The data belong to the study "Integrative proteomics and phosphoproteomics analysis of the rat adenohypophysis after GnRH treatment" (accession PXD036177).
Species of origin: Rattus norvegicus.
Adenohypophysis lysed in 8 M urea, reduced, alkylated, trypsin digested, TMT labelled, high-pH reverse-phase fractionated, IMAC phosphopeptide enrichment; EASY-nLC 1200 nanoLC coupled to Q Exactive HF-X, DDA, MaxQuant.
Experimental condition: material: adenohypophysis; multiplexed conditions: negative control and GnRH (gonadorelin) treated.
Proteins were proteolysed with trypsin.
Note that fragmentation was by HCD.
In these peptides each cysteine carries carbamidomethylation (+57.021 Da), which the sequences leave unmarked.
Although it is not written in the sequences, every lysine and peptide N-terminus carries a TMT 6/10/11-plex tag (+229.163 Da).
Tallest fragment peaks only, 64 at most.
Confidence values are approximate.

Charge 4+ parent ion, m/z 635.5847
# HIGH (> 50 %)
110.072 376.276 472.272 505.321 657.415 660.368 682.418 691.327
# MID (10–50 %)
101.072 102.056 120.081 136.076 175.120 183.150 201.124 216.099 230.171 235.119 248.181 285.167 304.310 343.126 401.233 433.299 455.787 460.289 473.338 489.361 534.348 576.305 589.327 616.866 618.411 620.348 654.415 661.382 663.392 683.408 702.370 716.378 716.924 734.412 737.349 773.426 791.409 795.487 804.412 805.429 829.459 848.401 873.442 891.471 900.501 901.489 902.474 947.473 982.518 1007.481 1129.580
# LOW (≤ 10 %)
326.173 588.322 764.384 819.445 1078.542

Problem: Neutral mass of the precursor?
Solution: 2538.310 Da, from (m/z − 1.00728) × 4.

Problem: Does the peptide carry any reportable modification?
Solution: Yes (oxidation on M7).

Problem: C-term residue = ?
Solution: Lysine [K].

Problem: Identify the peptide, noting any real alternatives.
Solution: {"NGAPIIM[Oxidation]SFPHFYQADEK": 0.99}

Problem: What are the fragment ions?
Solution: 101.072: immonium Q; 102.056: immonium E; 110.072: immonium H; 120.081: immonium F; 136.076: immonium Y; 230.171: tag ion; 376.276: y1; 401.233: b2; 472.272: b3; 505.321: y2; 620.348: y3; 654.415: a5; 682.418: b5; 795.487: b6; 819.445: y5; 982.518: y6; 1129.580: y7
Likely co-fragmented peptide: TQEQLASEMAELTAR/3 at m/z 636.33, with 175.120: y1; 460.289: y4; 588.322: b3; 660.368: y6; 716.378: b4; 791.409: y7; 900.501: b6; 1007.481: y9